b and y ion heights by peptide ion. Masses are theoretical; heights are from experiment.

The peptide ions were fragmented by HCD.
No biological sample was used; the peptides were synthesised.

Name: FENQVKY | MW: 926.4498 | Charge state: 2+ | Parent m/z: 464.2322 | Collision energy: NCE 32
peak_mz | Intensity | Ion
182.081 | 44 | y1
277.118 | 64 | b2
310.176 | 100 | y2
391.161 | 22 | b3
409.245 | 36 | y3
519.220 | 23 | b4
537.303 | 13 | y4
651.346 | 88 | y5
780.389 | 57 | y6

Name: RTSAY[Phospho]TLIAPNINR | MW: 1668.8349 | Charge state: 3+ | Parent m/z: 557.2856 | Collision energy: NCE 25
peak_mz | Intensity | Ion
175.119 | 3 | y1
289.162 | 1 | y2
307.174 | 54 | y5(2+)
342.693 | 22 | y6(2+)
380.655 | 5 | b6(2+)
399.235 | 1 | y7(2+)
402.246 | 2 | y3
416.225 | 1 | b4
437.197 | 16 | b7(2+)
493.739 | 10 | b8(2+)
516.289 | 7 | y4
529.258 | 5 | b9(2+)
613.342 | 100 | y5
659.255 | 5 | b5
684.379 | 55 | y6
760.303 | 36 | b6
797.463 | 21 | y7
873.387 | 74 | b7
986.471 | 21 | b8
1057.508 | 14 | b9

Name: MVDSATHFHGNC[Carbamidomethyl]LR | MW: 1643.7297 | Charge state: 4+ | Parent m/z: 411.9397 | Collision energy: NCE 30
peak_mz | Intensity | Ion
175.119 | 27 | y1
231.116 | 8 | b2
288.203 | 10 | y2
310.153 | 12 | y5(2+)
346.143 | 2 | b3
347.500 | 8 | y8(3+)
378.682 | 20 | y6(2+)
381.182 | 10 | y9(3+)
404.861 | 6 | y10(3+)
433.872 | 14 | y11(3+)
448.234 | 13 | y3
452.216 | 21 | y7(2+)
472.214 | 8 | y12(3+)
520.746 | 57 | y8(2+)
562.277 | 23 | y4
571.270 | 59 | y9(2+)
606.788 | 43 | y10(2+)
619.298 | 76 | y5
650.304 | 75 | y11(2+)
707.818 | 100 | y12(2+)
756.357 | 79 | y6
757.352 | 29 | y13(2+)
903.425 | 60 | y7
1040.484 | 9 | y8

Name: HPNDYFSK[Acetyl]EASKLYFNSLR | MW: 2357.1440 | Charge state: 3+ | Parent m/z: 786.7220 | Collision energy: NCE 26
peak_mz | Intensity | Ion
175.119 | 8 | y1
235.119 | 59 | b2
288.203 | 1 | y2
464.189 | 2 | b4
489.278 | 7 | y4
520.798 | 8 | y8(2+)
564.314 | 12 | y9(2+)
580.754 | 9 | b9(2+)
599.833 | 18 | y10(2+)
627.252 | 2 | b5
636.346 | 25 | y5
664.354 | 8 | y11(2+)
749.407 | 6 | y12(2+)
774.321 | 13 | b6
780.378 | 22 | b13(2+)
792.923 | 14 | y13(2+)
799.410 | 61 | y6
861.353 | 6 | b7
861.910 | 8 | b14(2+)
866.457 | 19 | y14(2+)
912.494 | 64 | y7
947.989 | 18 | y15(2+)
1005.502 | 26 | y16(2+)
1031.458 | 7 | b8
1040.589 | 15 | y8
1062.523 | 88 | y17(2+)
1111.050 | 100 | y18(2+)
1127.621 | 25 | y9
1160.501 | 9 | b9
1198.658 | 14 | y10
1231.538 | 8 | b10
1318.570 | 11 | b11
1327.700 | 11 | y11
1584.838 | 2 | y13

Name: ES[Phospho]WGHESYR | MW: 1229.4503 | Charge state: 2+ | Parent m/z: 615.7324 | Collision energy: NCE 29
peak_mz | Intensity | Ion
175.119 | 23 | y1
297.048 | 4 | b2
338.182 | 13 | y2
346.162 | 46 | y5(2+)
374.672 | 40 | y6(2+)
425.214 | 62 | y3
467.712 | 34 | y7(2+)
554.257 | 88 | y4
691.316 | 40 | y5
748.337 | 100 | y6
934.417 | 8 | y7